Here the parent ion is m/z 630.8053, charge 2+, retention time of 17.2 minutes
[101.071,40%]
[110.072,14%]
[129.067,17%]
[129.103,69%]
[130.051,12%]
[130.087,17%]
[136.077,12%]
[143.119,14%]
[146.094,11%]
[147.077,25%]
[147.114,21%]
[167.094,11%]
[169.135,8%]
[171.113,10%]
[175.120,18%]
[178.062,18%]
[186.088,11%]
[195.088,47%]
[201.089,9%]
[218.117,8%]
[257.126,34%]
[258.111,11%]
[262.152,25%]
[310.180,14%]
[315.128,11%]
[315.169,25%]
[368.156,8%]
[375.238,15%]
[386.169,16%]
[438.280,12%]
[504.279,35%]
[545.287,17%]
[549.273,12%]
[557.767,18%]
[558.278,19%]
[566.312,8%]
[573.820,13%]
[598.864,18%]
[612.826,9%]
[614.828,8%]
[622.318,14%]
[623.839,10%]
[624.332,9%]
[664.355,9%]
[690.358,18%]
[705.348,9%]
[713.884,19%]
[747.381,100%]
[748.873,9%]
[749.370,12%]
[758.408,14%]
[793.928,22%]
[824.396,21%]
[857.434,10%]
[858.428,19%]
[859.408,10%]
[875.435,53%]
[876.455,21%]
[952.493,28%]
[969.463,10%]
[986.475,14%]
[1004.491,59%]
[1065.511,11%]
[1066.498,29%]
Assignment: AGQEQGWEISR, 0.99
Modified residues: none
Molecular formula: C53H81N17O19
Error: +5.2 ppm
Intensity explained: 38%
Backbone bonds with an ion: 9 of 10
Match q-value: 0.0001
From protein: Methylated-DNA--protein-cysteine methyltransferase (DEACI_1070, A0A8S0XVN8)
Residues: 180-190
Observed mass: 1259.596 Da
Order not shown by the fragments: A1-G2
Labelled peaks: 101.071: a2; 129.067: b2; 175.120: y1; 257.126: b3; 262.152: y2; 368.156: b4-H2O; 375.238: y3; 386.169: b4; 504.279: y4; 557.767: y9-H2O++; 690.358: y5; 747.381: y6; 857.434: y7-H2O; 875.435: y7; 986.475: y8-H2O; 1004.491: y8

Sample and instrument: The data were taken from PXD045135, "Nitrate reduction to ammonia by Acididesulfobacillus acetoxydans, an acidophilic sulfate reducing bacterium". Organism: Acididesulfobacillus acetoxydans. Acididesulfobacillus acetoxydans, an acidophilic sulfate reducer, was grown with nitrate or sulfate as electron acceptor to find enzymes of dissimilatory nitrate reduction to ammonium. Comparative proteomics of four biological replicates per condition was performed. Cells sonicated, proteins reduced, alkylated, captured by protein aggregation capture, trypsin digested, C8 cleanup; nanoLC EASY-nLC1000 C18 50 min gradient, Orbitrap Exploris 480 DDA, MaxQuant LFQ. Sample details: strain: DSM 29876; material: cells; medium: anoxic basal medium with glycerol and yeast extract; time: mid-exponential phase; treatment: sulfate as electron acceptor (20 mM sulfate). Peptides were produced with trypsin as the protease. The instrument in this experiment was Orbitrap Exploris 480; ions were fragmented by HCD.